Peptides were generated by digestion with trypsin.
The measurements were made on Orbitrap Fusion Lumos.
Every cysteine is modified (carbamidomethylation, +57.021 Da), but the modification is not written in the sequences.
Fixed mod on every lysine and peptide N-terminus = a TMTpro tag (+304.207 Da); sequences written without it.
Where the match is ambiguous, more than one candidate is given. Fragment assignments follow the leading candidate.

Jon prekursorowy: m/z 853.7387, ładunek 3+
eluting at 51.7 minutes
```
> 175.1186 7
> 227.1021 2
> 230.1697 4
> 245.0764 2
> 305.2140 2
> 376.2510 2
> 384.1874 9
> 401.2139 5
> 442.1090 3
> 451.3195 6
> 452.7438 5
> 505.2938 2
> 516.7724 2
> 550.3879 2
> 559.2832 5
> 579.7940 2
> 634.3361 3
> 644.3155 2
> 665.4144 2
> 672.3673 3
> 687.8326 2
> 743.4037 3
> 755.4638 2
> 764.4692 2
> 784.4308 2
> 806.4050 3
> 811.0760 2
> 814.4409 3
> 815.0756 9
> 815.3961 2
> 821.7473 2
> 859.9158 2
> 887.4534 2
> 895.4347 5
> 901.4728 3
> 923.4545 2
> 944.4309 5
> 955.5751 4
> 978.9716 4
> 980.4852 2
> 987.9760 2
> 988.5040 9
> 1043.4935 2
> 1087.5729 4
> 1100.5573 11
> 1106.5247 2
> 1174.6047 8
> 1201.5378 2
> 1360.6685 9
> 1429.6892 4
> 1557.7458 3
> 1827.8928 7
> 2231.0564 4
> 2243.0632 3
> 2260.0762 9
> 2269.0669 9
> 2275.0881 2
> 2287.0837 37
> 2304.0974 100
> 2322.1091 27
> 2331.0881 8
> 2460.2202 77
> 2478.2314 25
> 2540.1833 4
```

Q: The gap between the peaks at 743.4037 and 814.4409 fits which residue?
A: The gap is 71.0372, which matches alanine (A), residue mass 71.0371.

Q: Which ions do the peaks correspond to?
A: 175.1186: y1; 401.2139: y3; 559.2832: y5; 672.3673: y6; 743.4037: y7; 814.4409: y8; 901.4728: y9; 988.5040: y10; 1087.5729: y11; 1174.6047: y12; 1360.6685: y14; 376.2510: b1; 505.2938: b2; 634.3361: b3; 452.7438: b6++; 516.7724: b7++; 944.4309: b16++; 384.1874: y3-NH3; 1429.6892: y15-H3PO4; 1557.7458: y16-H3PO4; 1827.8928: y19-H3PO4; 978.9716: y20-H3PO4++; 1043.4935: y21-H3PO4++; 887.4534: b6-NH3; 579.7940: b9-H3PO4++; 644.3155: b10-H3PO4++; 687.8326: b11-H3PO4++; 859.9158: b15-H3PO4++; 895.4347: b16-H3PO4++; 980.4852: b18-H3PO4++; 305.2140: cleaved tag

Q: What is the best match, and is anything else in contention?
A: AEEGGRQS[+79.9663]GESVSSAALGTPER, 99%

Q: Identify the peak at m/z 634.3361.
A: It is b3 at m/z 634.3361: the first 3 residues (AEE), charge 1+.

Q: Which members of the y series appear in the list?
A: y1, y3, y5, y6, y7, y8, y9, y10, y11, y12 and y14.

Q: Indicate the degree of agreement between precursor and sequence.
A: Since the calculated m/z is 853.7384, the error works out to +0.3 ppm.

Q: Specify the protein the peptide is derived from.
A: Transcription factor SOX-5 (Sox5, P35710), residues 113 to 134.